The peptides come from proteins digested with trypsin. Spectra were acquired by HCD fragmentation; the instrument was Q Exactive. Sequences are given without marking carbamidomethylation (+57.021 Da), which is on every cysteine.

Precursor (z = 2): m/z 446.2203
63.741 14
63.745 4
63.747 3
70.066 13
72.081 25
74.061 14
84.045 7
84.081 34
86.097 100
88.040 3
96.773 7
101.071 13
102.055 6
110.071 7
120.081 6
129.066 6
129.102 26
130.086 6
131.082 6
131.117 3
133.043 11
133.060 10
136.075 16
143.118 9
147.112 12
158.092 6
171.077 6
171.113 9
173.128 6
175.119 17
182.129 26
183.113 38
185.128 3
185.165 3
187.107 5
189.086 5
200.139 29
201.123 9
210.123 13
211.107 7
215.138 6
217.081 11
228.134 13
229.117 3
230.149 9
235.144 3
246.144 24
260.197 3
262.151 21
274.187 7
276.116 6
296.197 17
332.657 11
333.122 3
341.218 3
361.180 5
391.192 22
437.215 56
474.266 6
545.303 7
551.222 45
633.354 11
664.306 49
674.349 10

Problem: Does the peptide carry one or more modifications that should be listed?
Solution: No, none to report.

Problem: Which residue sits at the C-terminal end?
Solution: R = arginine.

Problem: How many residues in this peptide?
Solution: Length: 7 residues.

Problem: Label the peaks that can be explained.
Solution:
72.081,imm(V)
84.045,imm(E-H2O)
86.097,imm(L/I)
101.071,a1
102.055,imm(E)
133.043,imm(C(cam))
158.092,y1-NH3
175.119,y1
189.086,internal ES-CO
200.139,a2
210.123,b2-H2O
211.107,b2-NH3
217.081,internal ES
228.134,b2
262.151,y2
276.116,y4++
332.657,y5++
341.218,b3
391.192,y3
437.215,precursor-H2O++
551.222,y4
664.306,y5

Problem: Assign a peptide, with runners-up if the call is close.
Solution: QVLCESR
Assignment confidence: confident

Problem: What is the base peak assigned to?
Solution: The peak at m/z 86.097 is imm(L/I): the immonium ion of leucine or isoleucine.

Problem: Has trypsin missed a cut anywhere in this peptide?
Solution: It has none.

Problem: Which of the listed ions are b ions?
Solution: b2 and b3.